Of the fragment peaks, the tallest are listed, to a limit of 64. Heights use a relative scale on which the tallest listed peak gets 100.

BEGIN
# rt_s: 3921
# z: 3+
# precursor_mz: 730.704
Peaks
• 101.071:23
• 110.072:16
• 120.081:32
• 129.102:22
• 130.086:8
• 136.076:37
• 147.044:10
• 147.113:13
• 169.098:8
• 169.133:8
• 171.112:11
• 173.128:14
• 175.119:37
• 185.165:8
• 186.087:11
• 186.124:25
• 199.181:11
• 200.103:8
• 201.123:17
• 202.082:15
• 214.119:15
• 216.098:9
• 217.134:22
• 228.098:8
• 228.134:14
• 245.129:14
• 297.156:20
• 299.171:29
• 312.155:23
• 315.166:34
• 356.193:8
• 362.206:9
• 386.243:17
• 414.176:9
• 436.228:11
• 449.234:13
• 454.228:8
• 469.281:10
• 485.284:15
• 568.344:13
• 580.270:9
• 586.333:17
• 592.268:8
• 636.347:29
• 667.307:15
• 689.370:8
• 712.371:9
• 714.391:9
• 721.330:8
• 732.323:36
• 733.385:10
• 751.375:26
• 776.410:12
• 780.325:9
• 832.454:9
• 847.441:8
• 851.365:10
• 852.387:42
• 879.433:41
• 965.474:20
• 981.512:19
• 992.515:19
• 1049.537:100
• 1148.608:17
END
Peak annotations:
  101.07 immonium Q
  120.08 immonium F
  129.10 y1-H2O+
  130.09 y1-NH3+
  147.11 y1+
  171.11 b2+
  186.09 int(GGA)
  214.12 int(VGG)
  228.13 int(AVG)
  299.17 b3+
  356.19 int(GQVA)
  362.21 y3+
  449.23 y4+
  469.28 b5+
  568.34 b6+
  580.27 y5+
  667.31 y6+
  852.39 y8+
  965.47 y9+
  981.51 b12+
Call: IGQVAVGGAGGNPFLGQSMSSQK
Conf.: 0.99
Modified residues: none
Chemical formula: C93H152N28O31S
Calculated mass: 2189.0899 Da
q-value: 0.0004
Neutral mass: 2189.090 Da

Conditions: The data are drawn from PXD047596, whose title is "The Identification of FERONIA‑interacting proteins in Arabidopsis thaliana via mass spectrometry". Sample origin: Arabidopsis thaliana. The proteins underwent trypsin digestion. Instrument and fragmentation method: Q Exactive HF-X, HCD.